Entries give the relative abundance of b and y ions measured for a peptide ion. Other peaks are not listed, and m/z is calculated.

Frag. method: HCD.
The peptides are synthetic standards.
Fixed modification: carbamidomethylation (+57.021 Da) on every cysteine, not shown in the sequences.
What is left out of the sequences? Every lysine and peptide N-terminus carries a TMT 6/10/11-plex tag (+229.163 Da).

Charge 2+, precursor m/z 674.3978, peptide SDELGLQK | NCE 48
317.20: 18 b(1)
376.28: 26 y(1)
432.23: 100 b(2)
504.33: 16 y(2)
561.27: 65 b(3)
617.42: 5 y(3)
731.38: 36 b(5)
787.52: 3 y(5)
844.46: 6 b(6)
916.57: 2 y(6)

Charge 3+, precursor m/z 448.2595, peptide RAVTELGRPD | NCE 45
193.64: 38 b(1)²⁺
229.16: 8 b(2)²⁺
231.10: 100 y(2)
278.69: 2 b(3)²⁺
386.27: 5 b(1)
387.20: 3 y(3)
393.74: 44 b(5)²⁺
444.22: 36 y(4)
450.28: 6 b(6)²⁺
457.31: 4 b(2)
478.79: 10 b(7)²⁺
556.38: 3 b(3)
557.30: 35 y(5)
657.42: 2 b(4)
686.35: 12 y(6)
786.47: 9 b(5)
787.39: 8 y(7)
886.46: 2 y(8)
956.57: 2 b(7)
957.50: 3 y(9)

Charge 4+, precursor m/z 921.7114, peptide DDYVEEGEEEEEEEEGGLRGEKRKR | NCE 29
175.12: 14 y(1)
345.20: 24 b(1)
460.22: 67 b(2)
523.37: 78 y(4)²⁺
539.01: 100 y(10)³⁺
582.03: 58 y(11)³⁺
616.40: 18 y(6)²⁺
623.29: 37 b(3)
625.04: 37 y(12)³⁺
668.06: 47 y(13)³⁺
711.07: 41 y(14)³⁺
722.36: 43 b(4)
754.09: 36 y(15)³⁺
797.10: 29 y(16)³⁺
808.02: 18 y(10)²⁺
840.11: 49 y(17)³⁺
851.40: 58 b(5)
872.54: 11 y(11)²⁺
902.13: 58 y(19)³⁺
937.06: 24 y(12)²⁺
945.15: 39 y(20)³⁺
980.44: 43 b(6)
988.16: 12 y(21)³⁺
1001.58: 12 y(13)²⁺
1021.19: 14 y(22)³⁺
1037.46: 21 b(7)
1066.10: 29 y(14)²⁺
1075.54: 72 y(23)³⁺
1113.88: 27 y(24)³⁺
1130.62: 19 y(15)²⁺
1166.51: 33 b(8)
1170.58: 42 b(24)³⁺
1195.15: 17 y(16)²⁺
1295.55: 19 b(9)
1320.05: 33 b(21)²⁺

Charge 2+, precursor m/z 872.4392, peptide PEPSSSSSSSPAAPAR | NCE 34
175.12: 19 y(1)
343.21: 18 y(3)
414.25: 4 y(4)
456.27: 100 b(2)
485.28: 2 y(5)
553.32: 2 b(3)
582.34: 13 y(6)
640.35: 5 b(4)
644.81: 2 y(14)²⁺
669.37: 4 y(7)
727.38: 4 b(5)
756.40: 4 y(8)
814.41: 5 b(6)
843.43: 4 y(9)
901.45: 5 b(7)
930.46: 5 y(10)
988.48: 3 b(8)
1017.50: 5 y(11)
1075.51: 2 b(9)
1104.53: 4 y(12)
1162.54: 13 b(10)
1191.56: 3 y(13)
1288.61: 57 y(14)
1330.63: 5 b(12)
1401.67: 14 b(13)
1417.66: 3 y(15)
1569.76: 5 b(15)

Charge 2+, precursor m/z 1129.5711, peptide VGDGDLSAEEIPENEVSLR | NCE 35
175.12: 30 y(1)
288.20: 5 y(2)
329.24: 33 b(1)
375.24: 9 y(3)
386.26: 10 b(2)
474.30: 25 y(4)
501.29: 100 b(3)
558.31: 5 b(4)
603.35: 7 y(5)
673.34: 82 b(5)
717.39: 30 y(6)
786.42: 19 b(6)
846.43: 4 y(7)
873.45: 20 b(7)
943.48: 69 y(8)
944.49: 31 b(8)
1056.57: 32 y(9)
1073.53: 27 b(9)
1185.61: 23 y(10)
1202.57: 71 b(10)
1314.65: 13 y(11)
1315.66: 48 b(11)
1385.69: 15 y(12)
1472.72: 22 y(13)
1541.75: 4 b(13)
1585.81: 54 y(14)
1655.80: 2 b(14)
1700.83: 4 y(15)
1757.86: 51 y(16)
1784.84: 3 b(15)
1872.88: 3 y(17)
1883.91: 1 b(16)
1929.90: 18 y(18)

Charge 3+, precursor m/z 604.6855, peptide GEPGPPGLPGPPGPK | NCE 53
237.17: 19 y(2)²⁺
265.68: 2 y(3)²⁺
287.19: 35 b(1)
314.21: 20 y(4)²⁺
362.73: 12 y(5)²⁺
376.28: 48 y(1)
416.23: 100 b(2)
473.33: 71 y(2)
513.29: 21 b(3)
530.35: 76 y(3)
570.31: 99 b(4)
627.40: 67 y(4)
667.36: 12 b(5)
724.46: 4 y(5)
764.41: 2 b(6)
781.48: 3 y(6)
821.44: 13 b(7)

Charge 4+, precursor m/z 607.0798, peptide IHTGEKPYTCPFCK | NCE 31
240.66: 2 b(2)²⁺
268.66: 5 y(2)²⁺
291.18: 3 b(3)²⁺
319.69: 1 b(4)²⁺
342.19: 3 y(3)²⁺
343.25: 6 b(1)
375.57: 14 b(6)³⁺
376.28: 30 y(1)
384.22: 4 b(5)²⁺
390.72: 49 y(4)²⁺
407.92: 6 b(7)³⁺
462.27: 12 b(8)³⁺
470.73: 8 y(5)²⁺
480.31: 9 b(2)
495.95: 14 b(9)³⁺
536.31: 100 y(2)
549.30: 21 b(10)³⁺
562.85: 69 b(6)²⁺
581.36: 2 b(3)
581.65: 4 b(11)³⁺
611.37: 2 b(7)²⁺
651.31: 2 y(8)²⁺
683.37: 32 y(3)
692.90: 16 b(8)²⁺
743.43: 25 b(9)²⁺
767.42: 4 b(5)
780.43: 73 y(4)
823.44: 43 b(10)²⁺
829.94: 2 y(9)²⁺
922.98: 1 y(11)²⁺
940.46: 5 y(5)
945.50: 6 b(12)²⁺
1041.51: 3 y(6)
1301.62: 1 y(8)

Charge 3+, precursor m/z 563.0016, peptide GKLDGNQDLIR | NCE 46
175.12: 100 y(1)
287.19: 9 b(1)
288.20: 12 y(2)
322.73: 13 b(2)²⁺
379.27: 13 b(3)²⁺
401.29: 70 y(3)
436.78: 63 b(4)²⁺
465.29: 18 b(5)²⁺
516.31: 6 y(4)
522.32: 25 b(6)²⁺
586.35: 9 b(7)²⁺
643.86: 39 b(8)²⁺
644.37: 22 y(5)
758.42: 3 y(6)
815.44: 39 y(7)
872.56: 2 b(4)
930.46: 5 y(8)
1043.55: 4 y(9)
1286.71: 1 b(8)

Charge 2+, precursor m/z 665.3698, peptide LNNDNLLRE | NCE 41
148.06: 3 y(1)
304.16: 21 y(2)
343.25: 51 b(1)
417.25: 11 y(3)
457.30: 31 b(2)
530.33: 10 y(4)
571.34: 27 b(3)
591.84: 4 b(8)²⁺
644.37: 89 y(5)
686.37: 100 b(4)
759.40: 6 y(6)
800.41: 96 b(5)
873.44: 6 y(7)
913.49: 29 b(6)
987.49: 15 y(8)
1026.58: 11 b(7)

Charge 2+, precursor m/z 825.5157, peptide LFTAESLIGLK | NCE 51
343.25: 100 b(1)
376.28: 32 y(1)
489.36: 7 y(2)
490.32: 48 b(2)
546.38: 17 y(3)
591.37: 35 b(3)
659.47: 5 y(4)
662.41: 20 b(4)
791.45: 25 b(5)
878.48: 13 b(6)

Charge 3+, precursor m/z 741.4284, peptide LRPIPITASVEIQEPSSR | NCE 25
175.12: 6 y(1)
223.62: 1 y(4)²⁺
343.25: 2 b(1)
352.17: 2 y(6)²⁺
355.25: 5 b(4)²⁺
403.78: 3 b(5)²⁺
408.71: 5 y(7)²⁺
446.24: 55 y(4)
460.32: 14 b(6)²⁺
473.24: 3 y(8)²⁺
499.36: 2 b(2)
510.84: 20 b(7)²⁺
522.77: 3 y(9)²⁺
546.36: 37 b(8)²⁺
575.28: 26 y(5)
589.88: 51 b(9)²⁺
639.41: 36 b(10)²⁺
652.33: 2 y(12)²⁺
703.34: 45 y(6)
703.93: 100 b(11)²⁺
760.47: 41 b(12)²⁺
816.42: 39 y(7)
824.50: 29 b(13)²⁺
889.02: 53 b(14)²⁺
919.63: 8 b(6)
945.46: 54 y(8)
1020.68: 4 b(7)
1044.53: 14 y(9)
1091.71: 4 b(8)
1131.56: 19 y(10)
1178.75: 3 b(9)
1202.60: 7 y(11)
1277.81: 5 b(10)
1303.65: 9 y(12)
1406.86: 5 b(11)